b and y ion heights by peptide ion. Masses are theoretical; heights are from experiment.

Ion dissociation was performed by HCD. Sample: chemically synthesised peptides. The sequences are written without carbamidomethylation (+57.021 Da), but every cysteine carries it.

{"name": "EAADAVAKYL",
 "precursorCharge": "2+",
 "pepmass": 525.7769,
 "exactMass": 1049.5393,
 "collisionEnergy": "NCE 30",
 "mz": [494.30,201.09,295.17,593.37,423.26,664.40,132.10,779.43,850.47,387.15,458.19,272.12,919.45,557.26,628.29,921.50,297.19,756.39],
 "rel_int": [100.0,58.9,56.8,56.8,55.8,44.2,40.0,38.9,37.9,13.7,12.6,11.6,11.6,9.5,6.3,5.3,4.2,3.2],
 "ann": ["y4","b2","y2","y5","y3","y6","y1","y7","y8","b4","b5","b3","b9","b6","b7","y9","y5(2+)","b8"]}

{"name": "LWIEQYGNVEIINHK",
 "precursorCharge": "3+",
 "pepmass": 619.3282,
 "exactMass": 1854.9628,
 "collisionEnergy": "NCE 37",
 "mz": [300.17,753.43,398.21,147.11,511.30,284.17,624.38,1023.56,852.49,1186.62,966.54,1004.48],
 "rel_int": [100.0,44.0,39.0,38.0,37.0,36.0,29.0,28.0,19.0,19.0,8.0,7.0],
 "ann": ["b2","y6","y3","y1","y4","y2","y5","y9","y7","y10","y8","b8"]}

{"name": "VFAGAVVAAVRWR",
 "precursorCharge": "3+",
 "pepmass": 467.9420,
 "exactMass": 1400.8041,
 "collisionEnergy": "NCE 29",
 "mz": [578.34,651.88,542.82,247.14,478.79,175.12,514.31,429.26,318.18],
 "rel_int": [100.0,31.0,26.0,10.0,4.0,3.0,3.0,2.0,1.0],
 "ann": ["y11(2+)","y12(2+)","y10(2+)","b2","y8(2+)","y1","y9(2+)","y7(2+)","b3"]}

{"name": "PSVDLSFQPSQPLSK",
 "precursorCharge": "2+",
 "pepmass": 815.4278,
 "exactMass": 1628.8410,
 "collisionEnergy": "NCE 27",
 "mz": [756.43,444.28,1118.58,399.19,874.43,1031.55,512.27,884.48,1346.70,1231.67,599.30,1186.57,185.09,234.14,147.11,284.16,746.37,1445.76,1058.52,1532.80,723.39,1396.71,1483.74,347.23],
 "rel_int": [100.0,50.0,43.0,34.0,33.0,26.0,21.0,21.0,18.0,15.0,14.0,12.0,11.0,11.0,7.0,7.0,7.0,5.0,4.0,4.0,3.0,3.0,3.0,2.0],
 "ann": ["y7","y4","y10","b4","b8","y9","b5","y8","y12","y11","b6","b11","b2","y2","y1","b3","b7","y13","b10","y14","y13(2+)","b13","b14","y3"]}

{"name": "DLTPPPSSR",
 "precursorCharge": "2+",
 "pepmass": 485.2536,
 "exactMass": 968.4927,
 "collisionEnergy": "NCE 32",
 "mz": [640.34,320.67,543.29,272.15,229.12,446.24,741.39,330.17,371.20,223.62,175.12],
 "rel_int": [100.0,94.0,61.0,46.0,35.0,26.0,14.0,10.0,6.0,4.0,3.0],
 "ann": ["y6","y6(2+)","y5","y5(2+)","b2","y4","y7","b3","y7(2+)","y4(2+)","y1"]}

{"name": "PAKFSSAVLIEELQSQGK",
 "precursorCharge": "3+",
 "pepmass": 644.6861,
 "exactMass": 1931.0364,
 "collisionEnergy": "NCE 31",
 "mz": [918.45,789.41,901.51,788.43,419.22,1031.54,547.28,660.37,394.72,689.36,204.13,451.26,147.11,169.10,297.19,1144.62,332.19,636.85,516.27,572.32,444.26,757.42,507.80,818.43,345.18,572.81,701.38,330.69,1143.64],
 "rel_int": [100.0,71.0,56.0,55.0,49.0,39.0,37.0,36.0,26.0,25.0,24.0,24.0,22.0,20.0,12.0,12.0,10.0,10.0,9.0,9.0,7.0,7.0,6.0,6.0,5.0,5.0,5.0,3.0,3.0],
 "ann": ["y8","y7","b9","b8","y4","y9","y5","y6","b8(2+)","b7","y2","b9(2+)","y1","b2","b3","y10","y3","b12(2+)","y9(2+)","b11(2+)","b4","b14(2+)","b10(2+)","y15(2+)","b7(2+)","y10(2+)","y13(2+)","y6(2+)","b11"]}

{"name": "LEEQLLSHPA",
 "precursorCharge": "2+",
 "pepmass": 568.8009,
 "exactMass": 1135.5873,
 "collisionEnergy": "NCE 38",
 "mz": [243.13,187.11,411.20,524.28,324.17,637.37,894.47,372.18,500.24,765.43,1023.51,613.32,262.64],
 "rel_int": [100.0,99.0,48.0,45.0,44.0,30.0,17.0,15.0,12.0,7.0,7.0,5.0,2.0],
 "ann": ["b2","y2","y4","y5","y3","y6","y8","b3","b4","y7","y9","b5","y5(2+)"]}

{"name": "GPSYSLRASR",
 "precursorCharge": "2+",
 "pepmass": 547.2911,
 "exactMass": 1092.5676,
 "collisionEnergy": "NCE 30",
 "mz": [175.12,919.46,155.08,242.11,333.19,470.25,761.39,518.78,689.41,262.15,426.74,301.69,416.72,939.50],
 "rel_int": [100.0,72.4,53.2,48.9,34.0,28.7,23.4,22.3,16.0,10.6,8.5,6.4,6.4,6.4],
 "ann": ["y1","b9","b2","b3","y3","y8(2+)","b7","y9(2+)","y6","y2","y7(2+)","y5(2+)","b8(2+)","y8"]}

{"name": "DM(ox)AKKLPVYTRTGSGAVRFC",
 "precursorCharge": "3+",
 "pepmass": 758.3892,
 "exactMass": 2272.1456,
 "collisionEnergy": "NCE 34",
 "mz": [785.89,842.44,906.48,263.07,179.05,970.53,1006.05,334.11,954.45,326.12,703.38,853.40,590.30,606.30,687.83,462.20,555.78,660.36,709.35,739.40,796.38],
 "rel_int": [100.0,51.0,50.0,21.0,14.0,11.0,11.0,7.0,5.0,4.0,4.0,4.0,3.0,2.0,2.0,1.0,1.0,1.0,1.0,1.0,1.0],
 "ann": ["y14(2+)","y15(2+)","y16(2+)","b2","y1","y17(2+)","y18(2+)","b3","y9","y2","b6","y8","b5","y11(2+)","y12(2+)","b4","y10(2+)","b11(2+)","y6","b13(2+)","y7"]}

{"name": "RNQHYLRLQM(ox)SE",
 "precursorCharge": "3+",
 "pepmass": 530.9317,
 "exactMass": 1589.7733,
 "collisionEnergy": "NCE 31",
 "mz": [605.33,678.85,536.27,268.64,148.06,235.09,350.17,399.21,722.37,484.76,892.46,541.30,382.13,1055.52,406.71,779.37],
 "rel_int": [100.0,70.8,56.9,47.7,44.6,41.5,29.2,29.2,29.2,27.7,18.5,15.4,10.8,9.2,7.7,7.7],
 "ann": ["b9(2+)","b10(2+)","b4","b4(2+)","y1","y2","b5(2+)","b3","b11(2+)","b7(2+)","y7","b8(2+)","y3","y8","b6(2+)","y6"]}

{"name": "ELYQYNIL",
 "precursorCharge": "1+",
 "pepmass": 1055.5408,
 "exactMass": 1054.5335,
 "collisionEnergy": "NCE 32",
 "mz": [243.13,534.26,697.32,245.19,811.36,924.45,813.41],
 "rel_int": [100.0,59.0,34.0,20.0,18.0,12.0,8.0],
 "ann": ["b2","b4","b5","y2","b6","b7","y6"]}